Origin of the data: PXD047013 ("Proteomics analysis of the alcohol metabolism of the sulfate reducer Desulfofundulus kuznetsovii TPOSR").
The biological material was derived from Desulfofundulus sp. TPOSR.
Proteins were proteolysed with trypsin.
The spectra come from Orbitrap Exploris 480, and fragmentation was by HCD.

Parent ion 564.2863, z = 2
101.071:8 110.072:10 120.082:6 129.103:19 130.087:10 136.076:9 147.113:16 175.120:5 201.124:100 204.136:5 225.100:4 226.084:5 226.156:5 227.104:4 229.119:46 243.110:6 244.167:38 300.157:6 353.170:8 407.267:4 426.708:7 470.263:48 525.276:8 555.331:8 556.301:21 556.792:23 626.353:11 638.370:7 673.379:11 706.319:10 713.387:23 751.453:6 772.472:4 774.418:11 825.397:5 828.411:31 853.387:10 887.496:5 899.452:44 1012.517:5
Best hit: DLADSGVPEPK
Conf.: near certain
Alternative assignments: none
Modifications: none
Molecular formula: C48H78N12O19
Precursor mass error: +6.6 ppm
Share of listed intensity explained: 65%
Bond coverage: 7 of 10
Neutral mass: 1126.558 Da
Explained peaks: 129.103 (y1-H2O), 130.087 (y1-NH3), 147.113 (y1), 201.124 (a2), 226.156 (y2-H2O), 227.104 (int. PE), 229.119 (b2), 244.167 (y2), 300.157 (b3), 470.263 (y4), 626.353 (y6), 713.387 (y7), 828.411 (y8), 899.452 (y9)